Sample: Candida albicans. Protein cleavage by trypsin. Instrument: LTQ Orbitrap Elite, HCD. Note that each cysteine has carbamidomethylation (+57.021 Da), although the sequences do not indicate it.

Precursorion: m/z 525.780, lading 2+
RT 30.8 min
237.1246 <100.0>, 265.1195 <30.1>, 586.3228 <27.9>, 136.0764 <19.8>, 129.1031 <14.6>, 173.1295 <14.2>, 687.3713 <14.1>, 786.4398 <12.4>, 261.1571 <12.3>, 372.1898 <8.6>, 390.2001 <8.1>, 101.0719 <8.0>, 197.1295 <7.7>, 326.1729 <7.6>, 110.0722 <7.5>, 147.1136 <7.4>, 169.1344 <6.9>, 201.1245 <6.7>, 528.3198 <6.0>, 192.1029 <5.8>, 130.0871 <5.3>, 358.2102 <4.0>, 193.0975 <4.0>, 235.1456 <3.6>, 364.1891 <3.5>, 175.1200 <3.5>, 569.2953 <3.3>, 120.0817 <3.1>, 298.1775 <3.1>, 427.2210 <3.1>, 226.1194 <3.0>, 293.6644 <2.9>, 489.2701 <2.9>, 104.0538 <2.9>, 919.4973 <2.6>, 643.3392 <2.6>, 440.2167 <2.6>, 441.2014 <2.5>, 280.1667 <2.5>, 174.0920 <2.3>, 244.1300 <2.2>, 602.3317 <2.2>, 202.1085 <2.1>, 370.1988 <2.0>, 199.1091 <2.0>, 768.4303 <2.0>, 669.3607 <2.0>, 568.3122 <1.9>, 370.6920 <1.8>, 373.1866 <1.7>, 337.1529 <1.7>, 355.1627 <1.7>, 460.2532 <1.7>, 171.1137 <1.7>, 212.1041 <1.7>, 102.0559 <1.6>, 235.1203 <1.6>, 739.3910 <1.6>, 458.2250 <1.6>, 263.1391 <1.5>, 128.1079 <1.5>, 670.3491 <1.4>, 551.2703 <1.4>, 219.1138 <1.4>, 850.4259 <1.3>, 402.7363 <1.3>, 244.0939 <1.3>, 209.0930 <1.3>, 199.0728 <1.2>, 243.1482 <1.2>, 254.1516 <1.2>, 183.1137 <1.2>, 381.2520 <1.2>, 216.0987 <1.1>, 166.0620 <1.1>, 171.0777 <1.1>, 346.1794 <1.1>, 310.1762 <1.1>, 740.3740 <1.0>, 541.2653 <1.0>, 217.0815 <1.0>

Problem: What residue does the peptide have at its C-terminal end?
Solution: That is lysine (K).

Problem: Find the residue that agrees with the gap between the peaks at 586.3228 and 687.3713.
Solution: The observed gap, 101.0485, agrees with the residue mass of threonine (T), 101.0477.

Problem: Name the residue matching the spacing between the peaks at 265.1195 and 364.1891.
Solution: Taking the difference yields 99.0696, in agreement with valine (V), residue mass 99.0684.

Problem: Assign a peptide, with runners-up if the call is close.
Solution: TYVTPVENK
Confidence: 99%

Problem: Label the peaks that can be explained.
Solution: immonium E at 102.0559, y(1)-H2O at 129.1031, y(1)-NH3 at 130.0871, immonium Y at 136.0764, y(1) at 147.1136, PV-CO internal at 169.1344, TP-CO internal at 171.1137, VT-CO internal at 173.1295, VT-H2O internal at 183.1137, PV internal at 197.1295, TP internal at 199.1091, VT internal at 201.1245, EN-CO internal at 216.0987, YV-CO internal at 235.1456, a(2) at 237.1246, y(2)-H2O at 243.1482, EN internal at 244.0939, y(2)-NH3 at 244.1300, y(2) at 261.1571, YV internal at 263.1391, b(2) at 265.1195, VTP-H2O internal at 280.1667, y(5)^2 at 293.6644, VTP internal at 298.1775, PVE internal at 326.1729, b(3)-H2O at 346.1794, b(3) at 364.1891, y(3)-H2O at 372.1898, y(3) at 390.2001, TPVE internal at 427.2210, PVEN internal at 440.2167, y(4) at 489.2701, y(5)-H2O at 568.3122, y(5)-NH3 at 569.2953, y(5) at 586.3228, y(6)-H2O at 669.3607, y(6)-NH3 at 670.3491, y(6) at 687.3713, y(7)-H2O at 768.4303, y(7) at 786.4398